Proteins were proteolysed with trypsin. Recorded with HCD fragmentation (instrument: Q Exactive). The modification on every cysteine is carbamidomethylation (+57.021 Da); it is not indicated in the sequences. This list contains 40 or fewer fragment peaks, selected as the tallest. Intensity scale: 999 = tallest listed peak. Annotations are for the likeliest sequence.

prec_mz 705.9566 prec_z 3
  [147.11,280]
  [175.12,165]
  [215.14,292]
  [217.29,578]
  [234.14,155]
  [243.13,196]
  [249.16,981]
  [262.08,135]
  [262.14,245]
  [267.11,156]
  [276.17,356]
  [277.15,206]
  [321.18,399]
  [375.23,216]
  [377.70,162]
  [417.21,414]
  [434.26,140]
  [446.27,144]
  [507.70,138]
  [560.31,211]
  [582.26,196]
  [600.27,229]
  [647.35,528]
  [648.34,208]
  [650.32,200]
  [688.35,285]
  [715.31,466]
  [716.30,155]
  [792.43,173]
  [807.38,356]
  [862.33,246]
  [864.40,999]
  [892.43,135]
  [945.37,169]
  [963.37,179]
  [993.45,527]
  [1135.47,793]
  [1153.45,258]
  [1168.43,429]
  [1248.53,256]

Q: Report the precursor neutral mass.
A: The neutral mass is 2114.848 Da, from (m/z − 1.00728) × 3.

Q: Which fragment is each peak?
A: 175.12 is y1 +R | 276.17 is y2 +T | 446.27 is y4 +AV | 560.31 is y5 +N | 647.35 is y6 +S | 807.38 is y7 +C | 864.40 is y8 +G | 993.45 is y9 +E | 267.11 is b2 +HE | 600.27 is b5 +FSV | 715.31 is b6 +D | 862.33 is b7 +M[+15.9949] | 963.37 is b8 +T | 1135.47 is y10-18 | 582.26 is b5-18 | 945.37 is b8-18 | 262.08 is internal TC

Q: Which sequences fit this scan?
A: HEFSVDM[+15.9949]TCEGCSNAVTR (99%)